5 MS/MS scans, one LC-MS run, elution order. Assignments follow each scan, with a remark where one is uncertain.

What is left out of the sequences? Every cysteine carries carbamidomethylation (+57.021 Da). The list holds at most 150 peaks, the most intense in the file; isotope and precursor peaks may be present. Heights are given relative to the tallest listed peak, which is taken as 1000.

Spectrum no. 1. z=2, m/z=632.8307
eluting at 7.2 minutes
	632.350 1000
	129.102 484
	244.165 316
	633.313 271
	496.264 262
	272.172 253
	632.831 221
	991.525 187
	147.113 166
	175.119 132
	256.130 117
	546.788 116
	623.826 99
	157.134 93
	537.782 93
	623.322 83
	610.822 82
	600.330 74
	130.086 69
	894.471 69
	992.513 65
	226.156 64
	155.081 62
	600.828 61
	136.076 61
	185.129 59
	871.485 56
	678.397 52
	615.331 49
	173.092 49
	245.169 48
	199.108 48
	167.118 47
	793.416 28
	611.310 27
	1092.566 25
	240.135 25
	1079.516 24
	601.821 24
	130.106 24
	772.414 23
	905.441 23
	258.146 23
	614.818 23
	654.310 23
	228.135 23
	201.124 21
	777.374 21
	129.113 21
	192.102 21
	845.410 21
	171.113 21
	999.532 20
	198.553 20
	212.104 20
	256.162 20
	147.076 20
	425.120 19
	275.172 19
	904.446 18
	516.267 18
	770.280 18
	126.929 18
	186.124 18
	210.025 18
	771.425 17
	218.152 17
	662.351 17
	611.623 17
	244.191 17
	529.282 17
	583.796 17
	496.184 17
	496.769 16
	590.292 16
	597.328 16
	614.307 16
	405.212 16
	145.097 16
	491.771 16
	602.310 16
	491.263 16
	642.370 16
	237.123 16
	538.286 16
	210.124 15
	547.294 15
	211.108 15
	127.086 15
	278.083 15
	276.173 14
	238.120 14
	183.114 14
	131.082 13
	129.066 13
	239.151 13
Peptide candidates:
* ATTPTDGAFKQK (confidence 0.95)
Chemical formula: C55H89N15O19
Peak annotations: 147.113: y1 +K, 275.172: y2 +Q, 678.397: y6, 793.416: y7 +D, 894.471: y8 +T, 991.525: y9 +P, 496.264: y9++, 1092.566: y10 +T, 546.788: y10++, 173.092: b2 +AT, 129.102: y1-H2O, 130.086: y1-NH3, 258.146: y2-NH3, 537.782: y10-H2O++, 155.081: b2-H2O, 256.130: b3-H2O, 145.097: a2, 623.826: precursor-H2O++, 632.831: precursor++, 130.106: y1-H2O iso1, 496.769: y9++ iso1, 538.286: y10-H2O++ iso1, 547.294: y10++ iso1

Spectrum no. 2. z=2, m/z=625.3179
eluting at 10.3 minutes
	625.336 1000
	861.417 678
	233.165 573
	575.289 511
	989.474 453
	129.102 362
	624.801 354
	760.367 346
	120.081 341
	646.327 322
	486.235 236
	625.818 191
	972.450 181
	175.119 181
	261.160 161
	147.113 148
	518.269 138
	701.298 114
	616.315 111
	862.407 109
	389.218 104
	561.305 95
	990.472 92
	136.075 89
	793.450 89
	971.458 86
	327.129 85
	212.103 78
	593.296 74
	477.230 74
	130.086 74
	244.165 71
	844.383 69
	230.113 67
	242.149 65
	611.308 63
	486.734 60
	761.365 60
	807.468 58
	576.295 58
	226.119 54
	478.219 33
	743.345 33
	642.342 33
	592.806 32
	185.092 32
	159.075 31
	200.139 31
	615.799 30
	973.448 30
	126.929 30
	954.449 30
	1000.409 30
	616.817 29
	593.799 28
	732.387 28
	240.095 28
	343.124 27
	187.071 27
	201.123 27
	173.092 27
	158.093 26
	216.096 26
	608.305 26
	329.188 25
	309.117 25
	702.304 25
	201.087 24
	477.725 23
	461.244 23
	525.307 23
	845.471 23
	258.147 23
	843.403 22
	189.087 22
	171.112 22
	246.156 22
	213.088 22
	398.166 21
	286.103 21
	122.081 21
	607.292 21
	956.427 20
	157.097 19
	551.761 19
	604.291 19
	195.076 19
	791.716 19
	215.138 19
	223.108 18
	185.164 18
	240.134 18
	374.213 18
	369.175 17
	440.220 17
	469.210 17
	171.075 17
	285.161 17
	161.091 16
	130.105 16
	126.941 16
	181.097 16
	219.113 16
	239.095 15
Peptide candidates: no reliable match

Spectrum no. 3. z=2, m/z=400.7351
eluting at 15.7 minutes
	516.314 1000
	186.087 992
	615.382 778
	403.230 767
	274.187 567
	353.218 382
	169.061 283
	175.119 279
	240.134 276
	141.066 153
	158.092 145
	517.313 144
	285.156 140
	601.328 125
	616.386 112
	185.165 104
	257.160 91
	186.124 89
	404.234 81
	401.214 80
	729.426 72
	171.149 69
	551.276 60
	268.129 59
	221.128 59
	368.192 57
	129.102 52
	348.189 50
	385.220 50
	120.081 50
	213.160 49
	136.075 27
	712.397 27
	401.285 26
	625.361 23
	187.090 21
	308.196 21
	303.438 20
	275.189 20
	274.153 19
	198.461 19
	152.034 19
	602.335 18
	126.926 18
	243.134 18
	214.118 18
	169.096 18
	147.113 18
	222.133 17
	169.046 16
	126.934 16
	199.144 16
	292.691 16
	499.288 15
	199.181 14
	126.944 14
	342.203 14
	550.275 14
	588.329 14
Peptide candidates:
* ANVIEVR (confidence 0.95)
Chemical formula: C34H61N11O11
Peak annotations: 175.119: y1 +R, 274.187: y2 +V, 403.230: y3 +E, 516.314: y4 +I, 615.382: y5 +V, 308.196: y5++, 729.426: y6 +N, 186.087: b2 +AN, 285.156: b3 +V, 385.220: y3-H2O, 499.288: y4-NH3, 712.397: y6-NH3, 169.061: b2-NH3, 268.129: b3-NH3, 158.092: a2, 257.160: a3, 185.165: int VI-CO, 186.124: int NV-CO, 213.160: int VI, 214.118: int NV, 243.134: int IE, 342.203: int VIE, 187.090: b2 iso1, 275.189: y2 iso1, 404.234: y3 iso1, 517.313: y4 iso1, 616.386: y5 iso1

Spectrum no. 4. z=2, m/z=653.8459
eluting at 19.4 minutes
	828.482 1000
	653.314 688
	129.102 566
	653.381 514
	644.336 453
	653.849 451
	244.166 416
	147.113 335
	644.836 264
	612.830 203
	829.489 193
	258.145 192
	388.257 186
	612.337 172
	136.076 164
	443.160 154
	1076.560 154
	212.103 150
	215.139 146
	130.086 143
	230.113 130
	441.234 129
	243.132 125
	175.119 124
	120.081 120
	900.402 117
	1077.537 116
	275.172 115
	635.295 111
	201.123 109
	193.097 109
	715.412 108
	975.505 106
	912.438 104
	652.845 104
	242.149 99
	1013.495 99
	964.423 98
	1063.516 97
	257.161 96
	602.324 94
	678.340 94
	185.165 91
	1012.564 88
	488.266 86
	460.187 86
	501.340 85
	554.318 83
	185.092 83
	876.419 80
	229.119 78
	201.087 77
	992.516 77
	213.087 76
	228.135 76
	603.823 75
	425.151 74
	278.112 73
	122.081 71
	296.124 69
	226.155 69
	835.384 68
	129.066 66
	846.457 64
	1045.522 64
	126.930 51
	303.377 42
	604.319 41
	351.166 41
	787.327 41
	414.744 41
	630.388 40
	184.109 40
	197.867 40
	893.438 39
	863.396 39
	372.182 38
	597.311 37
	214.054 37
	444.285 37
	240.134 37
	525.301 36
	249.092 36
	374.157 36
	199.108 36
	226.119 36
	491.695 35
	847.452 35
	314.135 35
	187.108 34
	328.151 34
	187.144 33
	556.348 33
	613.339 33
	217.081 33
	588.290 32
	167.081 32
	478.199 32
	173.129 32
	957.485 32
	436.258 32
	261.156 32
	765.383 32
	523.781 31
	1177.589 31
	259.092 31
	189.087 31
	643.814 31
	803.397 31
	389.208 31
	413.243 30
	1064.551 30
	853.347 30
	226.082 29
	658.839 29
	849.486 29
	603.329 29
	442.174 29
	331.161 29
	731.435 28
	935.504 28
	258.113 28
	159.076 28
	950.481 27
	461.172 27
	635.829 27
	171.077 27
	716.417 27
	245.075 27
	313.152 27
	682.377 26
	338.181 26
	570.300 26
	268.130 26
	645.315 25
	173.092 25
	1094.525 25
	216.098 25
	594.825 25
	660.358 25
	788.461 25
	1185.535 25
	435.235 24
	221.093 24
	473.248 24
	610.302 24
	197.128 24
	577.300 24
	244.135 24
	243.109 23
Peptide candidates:
* QTTM[Oxidation]PTEIIQK with an M+1 precursor (confidence 0.90)
Chemical formula: C55H96N14O20S
Peak annotations: 147.113: y1 +K, 275.172: y2 +Q, 388.257: y3 +I, 501.340: y4 +I, 630.388: y5 +E, 731.435: y6 +T, 828.482: y7 +P, 414.744: y7++, 975.505: y8 +M[Oxidation], 488.266: y8++, 1076.560: y9 +T, 230.113: b2 +QT, 331.161: b3 +T, 478.199: b4 +M[Oxidation], 129.102: y1-H2O, 130.086: y1-NH3, 257.161: y2-H2O, 258.145: y2-NH3, 1012.564: y9-CH4SO, 212.103: b2-H2O, 213.087: b2-NH3, 313.152: b3-H2O, 314.135: b3-NH3, 460.187: b4-H2O, 461.172: b4-NH3, 787.327: b7-H2O, 900.402: b8-H2O, 1013.495: b9-H2O, 644.336: precursor-H2O++, 328.151: int PTE, 441.234: int PTEI, 554.318: int PTEII, 682.377: int PTEIIQ, 644.836: precursor-H2O++ iso1, 829.489: y7 iso1

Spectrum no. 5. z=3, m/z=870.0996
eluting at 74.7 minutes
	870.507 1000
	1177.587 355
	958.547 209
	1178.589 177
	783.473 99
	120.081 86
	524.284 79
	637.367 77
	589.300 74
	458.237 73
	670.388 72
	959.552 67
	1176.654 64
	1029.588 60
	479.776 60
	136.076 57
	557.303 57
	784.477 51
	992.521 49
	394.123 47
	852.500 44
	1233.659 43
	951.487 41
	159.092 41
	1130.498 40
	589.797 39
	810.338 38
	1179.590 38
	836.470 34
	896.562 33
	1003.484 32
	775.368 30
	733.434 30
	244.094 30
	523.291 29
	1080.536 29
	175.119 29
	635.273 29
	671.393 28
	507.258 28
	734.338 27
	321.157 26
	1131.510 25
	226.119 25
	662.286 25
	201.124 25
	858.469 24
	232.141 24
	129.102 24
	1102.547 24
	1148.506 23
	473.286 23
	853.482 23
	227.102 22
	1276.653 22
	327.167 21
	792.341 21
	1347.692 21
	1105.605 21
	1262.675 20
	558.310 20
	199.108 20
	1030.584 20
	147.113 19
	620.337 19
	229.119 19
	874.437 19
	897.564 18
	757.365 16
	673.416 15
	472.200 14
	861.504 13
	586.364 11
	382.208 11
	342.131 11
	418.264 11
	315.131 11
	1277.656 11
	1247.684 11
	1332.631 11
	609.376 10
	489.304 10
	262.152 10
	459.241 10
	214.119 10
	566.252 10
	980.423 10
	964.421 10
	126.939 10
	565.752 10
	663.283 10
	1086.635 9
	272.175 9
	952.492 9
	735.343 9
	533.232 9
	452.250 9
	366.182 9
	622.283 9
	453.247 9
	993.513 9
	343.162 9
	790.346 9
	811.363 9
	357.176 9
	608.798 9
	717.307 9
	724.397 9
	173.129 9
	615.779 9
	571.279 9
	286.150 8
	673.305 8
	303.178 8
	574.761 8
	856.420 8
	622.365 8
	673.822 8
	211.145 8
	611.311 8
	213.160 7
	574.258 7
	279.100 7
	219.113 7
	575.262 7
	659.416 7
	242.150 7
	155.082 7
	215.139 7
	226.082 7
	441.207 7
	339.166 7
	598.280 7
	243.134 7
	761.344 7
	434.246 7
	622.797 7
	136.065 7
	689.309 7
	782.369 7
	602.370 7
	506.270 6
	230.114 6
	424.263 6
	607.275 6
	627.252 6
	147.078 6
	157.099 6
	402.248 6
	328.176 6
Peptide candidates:
* WIDM[Oxidation]TFPGPSLAVPEDYAQLVSR (confidence 0.98)
Chemical formula: C119H178N28O36S
Peak annotations: 175.119: y1 +R, 262.152: y2 +S, 602.370: y5 +QLV, 836.470: y7 +YA, 951.487: y8 +D, 1080.536: y9 +E, 1177.587: y10 +P, 589.300: y10++, 1276.653: y11 +V, 1347.692: y12 +A, 810.338: b6, 964.421: b8 +PG, 1148.506: b10 +PS, 1332.631: b12 +LA, 792.341: b6-H2O, 1130.498: b10-H2O, 272.175: a2, 339.166: int PGPS, 342.131: int PED, 452.250: int PGPSL, 523.291: int PGPSLA, 120.081: Imm-F, 136.076: Imm-Y, 159.092: Imm-W, 589.797: y10++ iso1, 952.492: y8 iso1, 1131.510: b10-H2O iso1, 1178.589: y10 iso1, 1179.590: y10 iso2, 1277.656: y11 iso1

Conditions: Proteins were subjected to digestion with trypsin. The technique used to fragment the peptides was HCD.